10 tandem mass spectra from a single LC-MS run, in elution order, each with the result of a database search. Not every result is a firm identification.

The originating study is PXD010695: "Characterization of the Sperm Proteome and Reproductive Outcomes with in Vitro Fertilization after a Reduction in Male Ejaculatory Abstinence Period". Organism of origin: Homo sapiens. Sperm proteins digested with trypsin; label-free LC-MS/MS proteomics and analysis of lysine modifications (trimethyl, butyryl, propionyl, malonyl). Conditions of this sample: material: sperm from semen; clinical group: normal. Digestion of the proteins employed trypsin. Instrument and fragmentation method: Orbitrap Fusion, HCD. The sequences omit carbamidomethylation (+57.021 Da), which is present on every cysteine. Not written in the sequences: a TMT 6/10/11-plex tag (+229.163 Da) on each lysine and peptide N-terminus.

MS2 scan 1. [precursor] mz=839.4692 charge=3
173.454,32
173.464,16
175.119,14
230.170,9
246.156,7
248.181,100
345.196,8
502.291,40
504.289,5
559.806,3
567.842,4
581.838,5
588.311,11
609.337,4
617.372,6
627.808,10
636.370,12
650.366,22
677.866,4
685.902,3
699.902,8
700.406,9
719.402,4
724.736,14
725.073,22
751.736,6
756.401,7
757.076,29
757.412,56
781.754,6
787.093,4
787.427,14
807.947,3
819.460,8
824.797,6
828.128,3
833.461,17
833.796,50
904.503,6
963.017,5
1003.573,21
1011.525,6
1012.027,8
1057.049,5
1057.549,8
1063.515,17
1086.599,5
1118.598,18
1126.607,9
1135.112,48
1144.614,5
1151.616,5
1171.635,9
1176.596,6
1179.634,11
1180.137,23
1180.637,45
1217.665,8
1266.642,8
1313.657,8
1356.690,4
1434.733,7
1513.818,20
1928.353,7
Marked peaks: -
Matches: no confident match
Measured neutral mass: 2515.386 Da

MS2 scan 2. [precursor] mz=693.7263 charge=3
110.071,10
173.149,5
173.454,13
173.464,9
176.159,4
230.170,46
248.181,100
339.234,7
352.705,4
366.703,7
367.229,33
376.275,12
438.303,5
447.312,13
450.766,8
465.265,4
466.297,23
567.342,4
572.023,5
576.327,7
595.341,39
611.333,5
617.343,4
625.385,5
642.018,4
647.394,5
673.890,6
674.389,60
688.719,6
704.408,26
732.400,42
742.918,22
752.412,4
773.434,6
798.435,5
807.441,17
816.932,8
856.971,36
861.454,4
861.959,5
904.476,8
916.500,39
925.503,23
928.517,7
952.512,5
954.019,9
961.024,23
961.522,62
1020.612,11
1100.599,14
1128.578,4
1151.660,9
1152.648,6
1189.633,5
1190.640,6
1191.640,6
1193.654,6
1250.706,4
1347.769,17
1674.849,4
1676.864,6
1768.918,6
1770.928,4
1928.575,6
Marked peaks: -
Matches: unknown
Measured neutral mass: 2078.157 Da

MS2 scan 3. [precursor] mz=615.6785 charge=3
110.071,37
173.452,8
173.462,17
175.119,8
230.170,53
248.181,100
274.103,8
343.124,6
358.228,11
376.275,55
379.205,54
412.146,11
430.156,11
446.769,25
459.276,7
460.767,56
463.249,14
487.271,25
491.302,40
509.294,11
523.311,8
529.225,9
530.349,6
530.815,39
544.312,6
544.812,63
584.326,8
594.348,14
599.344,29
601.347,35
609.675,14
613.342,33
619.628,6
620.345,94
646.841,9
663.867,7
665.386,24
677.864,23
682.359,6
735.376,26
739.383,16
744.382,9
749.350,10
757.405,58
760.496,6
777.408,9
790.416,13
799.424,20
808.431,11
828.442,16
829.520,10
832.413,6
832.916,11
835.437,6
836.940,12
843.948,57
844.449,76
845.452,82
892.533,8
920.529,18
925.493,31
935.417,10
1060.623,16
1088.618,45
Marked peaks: -
Matches: no confident match
Measured neutral mass: 1844.014 Da

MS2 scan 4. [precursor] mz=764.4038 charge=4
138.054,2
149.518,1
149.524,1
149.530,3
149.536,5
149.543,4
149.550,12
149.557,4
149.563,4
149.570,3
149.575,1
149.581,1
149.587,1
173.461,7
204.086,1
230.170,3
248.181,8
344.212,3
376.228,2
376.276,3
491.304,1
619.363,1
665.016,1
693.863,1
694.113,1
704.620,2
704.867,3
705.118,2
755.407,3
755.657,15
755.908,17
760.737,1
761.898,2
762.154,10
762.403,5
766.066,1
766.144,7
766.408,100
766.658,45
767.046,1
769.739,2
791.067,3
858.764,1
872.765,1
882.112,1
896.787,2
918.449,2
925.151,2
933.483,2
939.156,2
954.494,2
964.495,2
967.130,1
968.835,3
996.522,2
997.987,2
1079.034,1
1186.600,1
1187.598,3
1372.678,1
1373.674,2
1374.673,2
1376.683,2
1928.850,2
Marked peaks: -
Matches: none found
Measured neutral mass: 3053.586 Da

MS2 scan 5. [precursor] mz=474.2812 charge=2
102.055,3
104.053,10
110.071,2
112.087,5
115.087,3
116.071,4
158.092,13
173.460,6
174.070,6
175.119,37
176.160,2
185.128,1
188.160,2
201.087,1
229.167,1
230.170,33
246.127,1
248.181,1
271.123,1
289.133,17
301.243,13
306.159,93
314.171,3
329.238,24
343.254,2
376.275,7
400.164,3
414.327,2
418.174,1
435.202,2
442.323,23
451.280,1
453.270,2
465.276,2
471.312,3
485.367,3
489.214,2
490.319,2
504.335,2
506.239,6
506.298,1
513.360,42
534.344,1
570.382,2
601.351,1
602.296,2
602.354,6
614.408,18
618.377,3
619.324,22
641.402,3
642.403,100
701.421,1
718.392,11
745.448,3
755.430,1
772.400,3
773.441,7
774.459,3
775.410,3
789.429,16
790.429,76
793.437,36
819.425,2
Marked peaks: -
Matches: no peptide assigned
Measured neutral mass: 946.548 Da

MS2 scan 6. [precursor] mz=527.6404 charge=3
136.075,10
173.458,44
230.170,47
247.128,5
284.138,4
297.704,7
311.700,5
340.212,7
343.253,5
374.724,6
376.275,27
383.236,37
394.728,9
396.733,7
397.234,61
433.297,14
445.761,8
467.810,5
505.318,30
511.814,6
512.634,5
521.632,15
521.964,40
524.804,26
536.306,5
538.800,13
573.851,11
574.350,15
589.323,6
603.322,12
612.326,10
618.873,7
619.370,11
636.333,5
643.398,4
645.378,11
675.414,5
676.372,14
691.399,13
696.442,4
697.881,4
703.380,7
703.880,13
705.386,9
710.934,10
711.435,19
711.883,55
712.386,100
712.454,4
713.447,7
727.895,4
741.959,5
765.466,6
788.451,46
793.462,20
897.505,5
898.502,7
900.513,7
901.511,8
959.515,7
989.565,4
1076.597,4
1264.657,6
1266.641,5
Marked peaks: -
Matches: unassigned
Measured neutral mass: 1579.899 Da

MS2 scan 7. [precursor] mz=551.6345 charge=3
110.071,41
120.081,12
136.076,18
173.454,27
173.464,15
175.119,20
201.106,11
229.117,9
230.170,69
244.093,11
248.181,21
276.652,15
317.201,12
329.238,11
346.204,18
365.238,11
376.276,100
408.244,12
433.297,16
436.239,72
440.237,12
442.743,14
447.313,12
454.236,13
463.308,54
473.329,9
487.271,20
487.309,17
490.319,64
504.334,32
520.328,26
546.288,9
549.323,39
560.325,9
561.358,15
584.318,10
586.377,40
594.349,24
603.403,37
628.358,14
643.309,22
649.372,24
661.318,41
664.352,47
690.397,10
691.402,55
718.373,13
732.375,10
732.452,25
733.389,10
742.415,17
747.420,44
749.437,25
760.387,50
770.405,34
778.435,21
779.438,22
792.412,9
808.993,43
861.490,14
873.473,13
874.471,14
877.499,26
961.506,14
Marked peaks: -
Matches: unidentified
Measured neutral mass: 1651.882 Da

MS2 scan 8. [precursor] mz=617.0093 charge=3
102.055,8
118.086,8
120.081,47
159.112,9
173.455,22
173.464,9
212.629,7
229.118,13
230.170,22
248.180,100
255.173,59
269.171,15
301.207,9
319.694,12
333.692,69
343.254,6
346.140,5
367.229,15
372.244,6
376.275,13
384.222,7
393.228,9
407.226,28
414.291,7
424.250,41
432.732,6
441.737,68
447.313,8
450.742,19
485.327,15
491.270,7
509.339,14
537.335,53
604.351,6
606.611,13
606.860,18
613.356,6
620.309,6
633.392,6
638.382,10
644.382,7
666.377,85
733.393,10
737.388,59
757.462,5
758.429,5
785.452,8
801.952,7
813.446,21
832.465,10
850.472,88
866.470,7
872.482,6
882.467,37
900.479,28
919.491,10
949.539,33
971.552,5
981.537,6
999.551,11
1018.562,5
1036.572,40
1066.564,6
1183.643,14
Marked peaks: -
Matches: not identified
Measured neutral mass: 1848.006 Da

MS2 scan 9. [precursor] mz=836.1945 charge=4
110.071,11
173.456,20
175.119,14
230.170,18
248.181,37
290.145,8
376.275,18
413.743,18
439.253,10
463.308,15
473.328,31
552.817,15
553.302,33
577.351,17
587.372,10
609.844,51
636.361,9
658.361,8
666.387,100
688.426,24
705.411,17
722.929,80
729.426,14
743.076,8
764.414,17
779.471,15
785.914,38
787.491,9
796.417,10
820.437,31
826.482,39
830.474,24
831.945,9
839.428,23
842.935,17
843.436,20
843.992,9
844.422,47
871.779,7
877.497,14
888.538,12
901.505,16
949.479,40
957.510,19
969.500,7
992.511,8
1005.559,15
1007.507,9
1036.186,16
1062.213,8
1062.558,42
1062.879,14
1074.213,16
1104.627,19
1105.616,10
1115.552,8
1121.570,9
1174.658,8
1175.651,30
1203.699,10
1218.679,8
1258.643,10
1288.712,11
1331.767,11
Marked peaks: -
Matches: unidentified
Measured neutral mass: 3340.749 Da

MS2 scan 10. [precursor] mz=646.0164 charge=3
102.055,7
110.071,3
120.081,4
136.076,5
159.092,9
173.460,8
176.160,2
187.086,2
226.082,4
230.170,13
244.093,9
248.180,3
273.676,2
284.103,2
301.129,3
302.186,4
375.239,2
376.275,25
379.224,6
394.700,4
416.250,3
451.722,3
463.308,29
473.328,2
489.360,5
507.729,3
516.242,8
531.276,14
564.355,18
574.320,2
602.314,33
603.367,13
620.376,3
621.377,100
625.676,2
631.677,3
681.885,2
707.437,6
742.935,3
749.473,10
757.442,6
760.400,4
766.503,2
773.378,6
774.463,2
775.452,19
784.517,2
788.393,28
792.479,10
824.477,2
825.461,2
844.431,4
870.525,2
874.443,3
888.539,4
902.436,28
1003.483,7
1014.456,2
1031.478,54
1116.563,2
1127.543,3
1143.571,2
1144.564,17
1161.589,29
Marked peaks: -
Matches: no confident match
Measured neutral mass: 1935.027 Da